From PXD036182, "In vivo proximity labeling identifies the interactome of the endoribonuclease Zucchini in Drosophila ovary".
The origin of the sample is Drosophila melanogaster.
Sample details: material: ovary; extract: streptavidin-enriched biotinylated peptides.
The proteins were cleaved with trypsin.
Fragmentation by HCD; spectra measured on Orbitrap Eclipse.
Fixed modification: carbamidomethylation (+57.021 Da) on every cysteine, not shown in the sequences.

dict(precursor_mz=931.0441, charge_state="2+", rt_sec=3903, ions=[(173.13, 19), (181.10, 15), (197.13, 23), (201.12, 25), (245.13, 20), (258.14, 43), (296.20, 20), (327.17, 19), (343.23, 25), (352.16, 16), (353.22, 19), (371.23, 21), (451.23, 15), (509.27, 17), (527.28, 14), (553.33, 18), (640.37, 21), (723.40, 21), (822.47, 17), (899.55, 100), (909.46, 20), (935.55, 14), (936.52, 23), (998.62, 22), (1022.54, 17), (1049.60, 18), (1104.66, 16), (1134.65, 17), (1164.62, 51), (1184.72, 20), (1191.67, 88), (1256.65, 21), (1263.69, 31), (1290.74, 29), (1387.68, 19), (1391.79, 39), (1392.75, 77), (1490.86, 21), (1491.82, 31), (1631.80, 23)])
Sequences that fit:
1. SLGIVTVGGAALVAGITAYK (very strong)
Modified residues: none
Molecular formula: C85H145N21O25
Mass error: +0.9 ppm
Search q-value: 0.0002
Source protein: Dihydroorotate dehydrogenase (quinone), mitochondrial (Dhod, P32748)
Location: 21-40
Organism: Drosophila melanogaster
Residues whose order the peaks leave open: S1-L2, G9-A11, A14-K20
Marked peaks:
1191.67  y(13)
258.14  b(3)
1391.79  y(15)
1290.74  y(14)
343.23  a(4)
201.12  b(2)
723.40  y(7)
371.23  b(4)
1490.86  y(16)
173.13  a(2)
353.22  b(4)-H2O
553.33  b(6)-H2O
1134.65  y(12)
822.47  y(8)
935.55  y(9)
Apparently also in the isolation window: GNPTVEVDLTTELGLFR/2 at m/z 930.99, with y(8) 936.52, y(9) 1049.60, y(10) 1164.62, y(11) 1263.69